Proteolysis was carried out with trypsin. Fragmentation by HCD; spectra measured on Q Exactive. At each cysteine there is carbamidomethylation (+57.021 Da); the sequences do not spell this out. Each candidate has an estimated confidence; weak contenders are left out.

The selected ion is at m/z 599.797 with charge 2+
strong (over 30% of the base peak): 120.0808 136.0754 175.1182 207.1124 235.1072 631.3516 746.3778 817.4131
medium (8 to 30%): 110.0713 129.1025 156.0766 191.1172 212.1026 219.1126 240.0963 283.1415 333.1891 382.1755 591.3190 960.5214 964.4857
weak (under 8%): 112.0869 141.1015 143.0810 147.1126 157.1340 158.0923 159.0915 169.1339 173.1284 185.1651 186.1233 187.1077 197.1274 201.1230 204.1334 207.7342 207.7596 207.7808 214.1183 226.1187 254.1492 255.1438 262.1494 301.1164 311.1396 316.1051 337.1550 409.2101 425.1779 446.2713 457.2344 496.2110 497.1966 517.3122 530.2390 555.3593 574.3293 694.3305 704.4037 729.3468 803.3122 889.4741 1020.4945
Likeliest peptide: AYFAN[+0.9840]GGALASR, 0.99
Formula: C53H79N15O17; Order not fixed by the main ion series: A1-Y2
Ions assigned: imm. R-NH3 = 112.0869 | imm. F = 120.0808 | imm. Y = 136.0754 | y1-NH3 = 158.0923 | y1 = 175.1182 | int(FA-CO) = 191.1172 | a2 = 207.1124 | int(FA) = 219.1126 | b2 = 235.1072 | y2 = 262.1494 | int(YF-CO) = 283.1415 | int(AN[+0.9840]GG) = 301.1164 | int(YF) = 311.1396 | y3 = 333.1891 | b3 = 382.1755 | y9^2+ = 409.2101 | y4 = 446.2713 | y5 = 517.3122 | y6 = 574.3293 | y7 = 631.3516 | y8-NH3 = 729.3468 | y8 = 746.3778 | y9 = 817.4131 | y10 = 964.4857